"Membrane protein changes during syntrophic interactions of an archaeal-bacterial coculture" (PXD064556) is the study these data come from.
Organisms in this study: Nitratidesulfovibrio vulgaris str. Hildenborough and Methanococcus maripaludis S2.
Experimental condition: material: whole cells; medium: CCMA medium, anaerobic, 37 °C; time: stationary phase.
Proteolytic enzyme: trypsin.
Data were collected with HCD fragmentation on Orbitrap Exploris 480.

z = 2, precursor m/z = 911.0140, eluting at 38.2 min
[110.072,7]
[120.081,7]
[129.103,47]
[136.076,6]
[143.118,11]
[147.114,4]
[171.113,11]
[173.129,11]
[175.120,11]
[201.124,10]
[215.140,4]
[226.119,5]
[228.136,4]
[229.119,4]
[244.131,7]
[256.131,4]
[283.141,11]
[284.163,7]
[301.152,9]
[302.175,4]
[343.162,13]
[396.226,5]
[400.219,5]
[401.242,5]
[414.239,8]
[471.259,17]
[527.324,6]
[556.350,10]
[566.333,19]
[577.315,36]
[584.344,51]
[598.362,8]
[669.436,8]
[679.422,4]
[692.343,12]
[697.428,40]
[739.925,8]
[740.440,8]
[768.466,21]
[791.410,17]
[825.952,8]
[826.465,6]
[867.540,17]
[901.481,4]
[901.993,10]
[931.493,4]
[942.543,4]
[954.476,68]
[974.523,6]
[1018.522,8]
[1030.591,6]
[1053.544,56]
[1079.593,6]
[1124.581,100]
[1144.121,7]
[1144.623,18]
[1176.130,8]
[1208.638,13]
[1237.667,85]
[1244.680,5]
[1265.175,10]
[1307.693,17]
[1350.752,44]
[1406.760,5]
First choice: AVGDKLLAVYVDTGLMR
P(correct): 90%
Modifications: none | Molecular formula: C81H137N21O24S | Calculated mass: 1819.9866 Da | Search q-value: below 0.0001 | Taxon: Methanococcus maripaludis | Precursor neutral mass: 1820.013 Da
Explained peaks: y1 at 175.120, y5 at 577.315, y6 at 692.343, y7 at 791.410, y8 at 954.476, y9 at 1053.544, y10 at 1124.581, y11 at 1237.667, y12 at 1350.752, y13++ at 739.925, y15++ at 825.952, b2 at 171.113, b3 at 228.136, b4 at 343.162, b5 at 471.259, b6 at 584.344, b7 at 697.428, b8 at 768.466, b9 at 867.540, b10 at 1030.591, b6-H2O at 566.333, b7-H2O at 679.422, a2 at 143.118, a6 at 556.350, a7 at 669.436, precursor-H2O++ at 901.993, internal DK at 244.131, internal GDK at 301.152, internal VGDK at 400.219, internal GDKL at 414.239, Y immonium at 136.076